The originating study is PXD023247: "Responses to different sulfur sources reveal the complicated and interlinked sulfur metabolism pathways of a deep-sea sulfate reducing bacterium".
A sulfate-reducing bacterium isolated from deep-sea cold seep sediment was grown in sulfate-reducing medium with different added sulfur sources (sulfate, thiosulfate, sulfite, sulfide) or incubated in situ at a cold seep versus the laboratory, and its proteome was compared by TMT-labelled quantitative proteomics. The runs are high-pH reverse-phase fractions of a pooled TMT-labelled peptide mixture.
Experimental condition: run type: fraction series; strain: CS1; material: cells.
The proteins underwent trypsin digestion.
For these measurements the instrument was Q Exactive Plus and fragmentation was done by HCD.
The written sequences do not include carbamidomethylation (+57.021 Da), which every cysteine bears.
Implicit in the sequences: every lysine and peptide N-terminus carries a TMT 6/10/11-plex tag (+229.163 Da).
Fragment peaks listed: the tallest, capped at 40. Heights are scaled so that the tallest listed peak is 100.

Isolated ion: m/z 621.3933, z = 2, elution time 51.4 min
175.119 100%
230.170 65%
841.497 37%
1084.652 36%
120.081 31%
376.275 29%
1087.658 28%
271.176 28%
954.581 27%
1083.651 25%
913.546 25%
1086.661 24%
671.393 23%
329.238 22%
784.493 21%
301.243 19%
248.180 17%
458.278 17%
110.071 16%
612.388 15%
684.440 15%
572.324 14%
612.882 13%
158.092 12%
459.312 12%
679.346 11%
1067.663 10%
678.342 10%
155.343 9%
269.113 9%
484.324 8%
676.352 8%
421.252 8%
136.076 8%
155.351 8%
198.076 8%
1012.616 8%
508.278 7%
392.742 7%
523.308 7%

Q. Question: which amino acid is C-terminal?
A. R, arginine.

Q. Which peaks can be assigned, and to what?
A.
- y1 +R, 175.119
- y8, 913.546
- b1 +V, 329.238
- b2 +E, 458.278
- b3 +N, 572.324
- b4 +V, 671.393
- b6 +LG, 841.497
- b7 +L, 954.581
- b8 +L, 1067.663
- y1-NH3, 158.092
- y2-NH3, 271.176
- a1, 301.243
- parent-H2O²⁺, 612.388
- parent-NH3²⁺, 612.882
- tag ion, 230.170

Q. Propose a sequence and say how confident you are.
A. VENVLGLLR (confidence 0.99)

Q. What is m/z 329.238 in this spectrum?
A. It is b1 at m/z 329.238: the first residue (V), charge 1+.